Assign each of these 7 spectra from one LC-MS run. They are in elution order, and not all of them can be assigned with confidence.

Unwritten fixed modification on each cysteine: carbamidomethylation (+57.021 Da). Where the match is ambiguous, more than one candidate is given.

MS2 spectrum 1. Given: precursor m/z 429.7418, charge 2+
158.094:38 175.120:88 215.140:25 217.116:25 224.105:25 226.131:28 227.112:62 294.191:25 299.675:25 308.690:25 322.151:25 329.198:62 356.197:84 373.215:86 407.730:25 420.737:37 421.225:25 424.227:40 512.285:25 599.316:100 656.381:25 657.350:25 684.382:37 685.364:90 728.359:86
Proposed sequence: unassigned
Precursor neutral mass: 857.469 Da

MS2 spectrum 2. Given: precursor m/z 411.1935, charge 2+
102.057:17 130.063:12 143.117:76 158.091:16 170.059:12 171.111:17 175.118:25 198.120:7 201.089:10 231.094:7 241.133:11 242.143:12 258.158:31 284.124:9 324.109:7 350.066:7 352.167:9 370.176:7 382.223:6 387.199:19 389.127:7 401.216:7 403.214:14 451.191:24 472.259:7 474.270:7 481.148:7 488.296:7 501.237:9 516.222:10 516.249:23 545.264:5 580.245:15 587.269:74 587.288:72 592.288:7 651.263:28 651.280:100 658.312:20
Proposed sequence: no peptide assigned
Precursor neutral mass: 820.372 Da

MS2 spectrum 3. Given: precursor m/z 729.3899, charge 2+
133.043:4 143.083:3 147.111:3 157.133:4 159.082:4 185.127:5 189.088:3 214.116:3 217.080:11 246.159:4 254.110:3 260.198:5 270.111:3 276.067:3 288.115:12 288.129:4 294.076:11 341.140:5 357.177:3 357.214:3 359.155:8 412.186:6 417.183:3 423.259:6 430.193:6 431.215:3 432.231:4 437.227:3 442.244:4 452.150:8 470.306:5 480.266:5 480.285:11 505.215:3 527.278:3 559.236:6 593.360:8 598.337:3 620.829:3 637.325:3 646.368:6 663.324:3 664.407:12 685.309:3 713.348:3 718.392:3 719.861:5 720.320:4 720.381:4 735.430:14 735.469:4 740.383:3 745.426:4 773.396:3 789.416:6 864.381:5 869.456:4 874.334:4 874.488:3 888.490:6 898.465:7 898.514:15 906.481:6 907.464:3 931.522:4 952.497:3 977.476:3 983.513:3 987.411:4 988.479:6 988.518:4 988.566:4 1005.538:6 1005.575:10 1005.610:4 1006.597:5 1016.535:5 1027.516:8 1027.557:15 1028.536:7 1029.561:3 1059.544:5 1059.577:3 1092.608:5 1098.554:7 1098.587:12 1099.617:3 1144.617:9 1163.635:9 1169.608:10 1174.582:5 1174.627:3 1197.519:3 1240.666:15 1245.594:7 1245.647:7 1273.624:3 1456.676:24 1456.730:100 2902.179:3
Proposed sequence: VLADAGGEVTLWAR
Confidence: strong, 90%
PTMs: none | Mass error: -1.5 ppm | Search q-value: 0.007 | Precursor neutral mass: 1456.765 Da | Order not shown by the fragments: V1-L2, T10-L11, A13-R14
Assigned peaks: y2 +AR (246.159), y3 +W (432.231), y5 +TL (646.368), y6 +V (745.426), y7 +E (874.488), y8 +G (931.522), y9 +G (988.518), y10 +A (1059.544), y11 +D (1174.582), y12 +A (1245.647), b6 (527.278), b8 +GE (713.348), precursor-H2O^2+ (720.381)
Likely also present: ALATLIDHAVSACD, 2+, precursor 728.86. Ions: b2 (185.127), y2 (294.076), b4 (357.214), y4 (452.150), y8 (874.334), y9 (987.411), b10 (1005.575), b11 (1092.608), b12 (1163.635)

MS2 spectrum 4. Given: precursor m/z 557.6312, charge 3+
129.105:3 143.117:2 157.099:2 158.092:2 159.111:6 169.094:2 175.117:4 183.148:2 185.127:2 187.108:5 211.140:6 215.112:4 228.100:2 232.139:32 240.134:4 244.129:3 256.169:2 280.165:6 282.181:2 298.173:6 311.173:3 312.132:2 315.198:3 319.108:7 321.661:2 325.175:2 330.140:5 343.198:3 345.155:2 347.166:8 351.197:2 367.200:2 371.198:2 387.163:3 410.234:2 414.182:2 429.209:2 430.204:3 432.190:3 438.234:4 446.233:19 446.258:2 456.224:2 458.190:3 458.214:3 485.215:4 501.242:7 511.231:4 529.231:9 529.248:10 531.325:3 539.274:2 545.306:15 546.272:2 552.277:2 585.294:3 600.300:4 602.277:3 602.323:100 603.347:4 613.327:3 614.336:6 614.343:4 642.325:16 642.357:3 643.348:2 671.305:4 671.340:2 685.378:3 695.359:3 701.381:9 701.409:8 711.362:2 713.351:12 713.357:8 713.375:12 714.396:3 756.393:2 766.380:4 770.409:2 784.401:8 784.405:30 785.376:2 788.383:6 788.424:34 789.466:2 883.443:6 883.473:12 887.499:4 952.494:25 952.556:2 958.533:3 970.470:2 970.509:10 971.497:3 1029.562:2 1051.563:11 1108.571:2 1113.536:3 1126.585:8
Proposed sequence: no peptide assigned
Precursor neutral mass: 1669.872 Da

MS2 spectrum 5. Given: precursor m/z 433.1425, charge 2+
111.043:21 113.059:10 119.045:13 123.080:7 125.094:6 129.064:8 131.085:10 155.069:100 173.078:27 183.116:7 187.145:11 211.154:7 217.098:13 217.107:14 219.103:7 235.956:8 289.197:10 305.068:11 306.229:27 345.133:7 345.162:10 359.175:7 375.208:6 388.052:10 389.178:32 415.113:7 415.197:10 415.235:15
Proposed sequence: unidentified
Precursor neutral mass: 864.270 Da

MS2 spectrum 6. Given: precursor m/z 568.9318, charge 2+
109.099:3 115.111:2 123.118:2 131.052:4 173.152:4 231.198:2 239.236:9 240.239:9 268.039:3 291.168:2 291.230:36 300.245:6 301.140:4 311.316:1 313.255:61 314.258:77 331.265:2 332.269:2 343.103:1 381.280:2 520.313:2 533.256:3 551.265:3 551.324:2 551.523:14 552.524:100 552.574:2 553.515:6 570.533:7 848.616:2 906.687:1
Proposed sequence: no reliable match
Precursor neutral mass: 1135.849 Da

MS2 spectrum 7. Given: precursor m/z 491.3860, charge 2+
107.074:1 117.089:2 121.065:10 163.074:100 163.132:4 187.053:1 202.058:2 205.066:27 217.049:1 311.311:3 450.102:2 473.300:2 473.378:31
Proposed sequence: no peptide assigned
Precursor neutral mass: 980.757 Da

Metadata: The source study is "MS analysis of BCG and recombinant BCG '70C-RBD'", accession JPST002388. Sample details: organism: Mycobacterium bovis BCG; medium: Sauton medium; extract: SDS-PAGE gel band, in-gel trypsin digest. Cleaved with trypsin. Which instrument? TripleTOF 5600.